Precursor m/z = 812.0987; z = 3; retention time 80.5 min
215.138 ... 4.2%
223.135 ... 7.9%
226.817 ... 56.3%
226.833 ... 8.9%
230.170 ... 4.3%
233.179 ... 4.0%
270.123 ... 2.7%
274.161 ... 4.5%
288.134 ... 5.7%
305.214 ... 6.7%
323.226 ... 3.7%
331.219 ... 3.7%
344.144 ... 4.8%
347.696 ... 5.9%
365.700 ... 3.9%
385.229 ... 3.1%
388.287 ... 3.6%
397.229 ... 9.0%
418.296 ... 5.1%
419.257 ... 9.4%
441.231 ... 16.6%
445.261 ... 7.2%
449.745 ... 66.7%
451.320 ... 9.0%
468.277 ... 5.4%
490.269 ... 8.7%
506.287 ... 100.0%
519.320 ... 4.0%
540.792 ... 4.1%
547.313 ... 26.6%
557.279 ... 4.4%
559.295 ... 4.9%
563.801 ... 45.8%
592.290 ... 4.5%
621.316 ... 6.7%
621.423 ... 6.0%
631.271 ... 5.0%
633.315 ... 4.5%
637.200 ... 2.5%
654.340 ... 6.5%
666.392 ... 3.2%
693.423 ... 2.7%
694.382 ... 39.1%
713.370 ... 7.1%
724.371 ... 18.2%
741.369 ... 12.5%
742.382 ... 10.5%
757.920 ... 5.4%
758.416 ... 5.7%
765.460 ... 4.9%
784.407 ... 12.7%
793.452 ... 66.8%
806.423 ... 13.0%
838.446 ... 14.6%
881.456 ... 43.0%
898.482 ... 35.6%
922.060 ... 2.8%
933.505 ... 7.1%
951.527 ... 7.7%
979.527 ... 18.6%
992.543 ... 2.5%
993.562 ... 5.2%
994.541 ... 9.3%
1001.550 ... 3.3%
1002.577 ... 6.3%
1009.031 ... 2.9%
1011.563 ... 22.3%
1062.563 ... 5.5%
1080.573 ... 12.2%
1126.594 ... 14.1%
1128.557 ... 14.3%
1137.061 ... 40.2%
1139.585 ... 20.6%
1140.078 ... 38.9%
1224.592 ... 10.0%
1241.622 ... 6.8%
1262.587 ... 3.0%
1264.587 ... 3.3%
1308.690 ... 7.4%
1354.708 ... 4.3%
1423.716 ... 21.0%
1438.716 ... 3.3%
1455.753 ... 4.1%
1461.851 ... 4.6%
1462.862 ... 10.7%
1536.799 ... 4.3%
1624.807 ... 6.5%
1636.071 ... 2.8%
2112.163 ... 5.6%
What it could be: {"(+304.21)-NQFVWTIDDIPAGVENRR": "almost certain, 99%"}
Modified residues: a TMTpro tag on the N-terminus
Molecular formula: C102[13C]7H169N29[15N]2O32
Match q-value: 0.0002
Protein match: Uncharacterized protein (Bd2391, Q6MKJ7)
Position in protein: 362-379
Neutral mass: 2433.274 Da
Order taken from the database: P11-A12, G13-E15
Identified fragments:
y2+ +RR: 331.22
y3+ +N: 445.26
y3++: 223.14
y6++ +GVE: 365.70
y8+ +PA: 898.48
y8++: 449.75
y9+ +I: 1011.56
y9++: 506.29
y10+ +D: 1126.59
y10++: 563.80
y11+ +D: 1241.62
y11++: 621.32
y12+ +I: 1354.71
y13+ +T: 1455.75
b1+ +(+304.21)-N: 419.26
b2+ +Q: 547.31
b3+ +F: 694.38
b4+ +V: 793.45
b5+ +W: 979.53
b6+ +T: 1080.57
b8+ +ID: 1308.69
b9+ +D: 1423.72
b10+ +I: 1536.80
y4-NH3+: 557.28
y6-NH3+: 713.37
y7-NH3+: 784.41
y8-NH3+: 881.46
y8-NH3++: 441.23
y9-H2O+: 993.56
y9-NH3+: 994.54
y11-NH3+: 1224.59
y13-NH3+: 1438.72
y14-NH3+: 1624.81
b6-H2O+: 1062.56
a2+: 519.32
a3+: 666.39
a4+: 765.46
prec-NH3+++: 806.42
int TI: 215.14
int WT-H2O: 270.12
int WT: 288.13
int IDD: 344.14
tag ion: 305.21

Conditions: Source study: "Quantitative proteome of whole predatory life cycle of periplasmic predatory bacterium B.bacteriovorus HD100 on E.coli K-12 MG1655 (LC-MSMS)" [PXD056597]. Taxon: Bdellovibrio bacteriovorus HD100. The sample: strain: HD100 and K-12 MG1655; material: cell pellet; genotype: wild type; medium: Ca/HEPES buffer. Protease used: trypsin. The mass spectrometer used for acquisition was Orbitrap Fusion Lumos.